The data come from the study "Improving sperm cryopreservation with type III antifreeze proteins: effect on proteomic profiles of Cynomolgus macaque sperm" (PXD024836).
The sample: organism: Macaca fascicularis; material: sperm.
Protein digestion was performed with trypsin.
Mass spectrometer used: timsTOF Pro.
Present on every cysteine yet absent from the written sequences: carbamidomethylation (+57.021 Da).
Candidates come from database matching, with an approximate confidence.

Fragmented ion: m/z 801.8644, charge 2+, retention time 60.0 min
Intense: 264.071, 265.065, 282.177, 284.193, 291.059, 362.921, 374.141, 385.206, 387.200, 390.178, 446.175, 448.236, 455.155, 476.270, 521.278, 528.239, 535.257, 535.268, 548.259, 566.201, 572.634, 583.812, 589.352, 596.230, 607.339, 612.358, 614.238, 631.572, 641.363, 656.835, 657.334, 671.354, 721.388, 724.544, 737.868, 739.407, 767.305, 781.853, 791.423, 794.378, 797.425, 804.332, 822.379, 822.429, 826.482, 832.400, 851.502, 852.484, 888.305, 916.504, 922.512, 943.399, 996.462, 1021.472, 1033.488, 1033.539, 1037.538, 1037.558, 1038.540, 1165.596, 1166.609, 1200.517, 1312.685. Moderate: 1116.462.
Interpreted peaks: y4 = 476.270 | y5 = 589.352 | y7 = 851.502 | y8 = 922.512 | y9 = 1037.558 | y10 = 1166.609 | y10²⁺ = 583.812 | y11²⁺ = 657.334 | b4 = 566.201
Peptide call: CEFQ[+0.9840]DAYVLLSEK
Match confidence: high
Alternatives: none found
Formula: C71H107N15O25S
Mass error: -8.8 ppm
Bond coverage: 7 of 12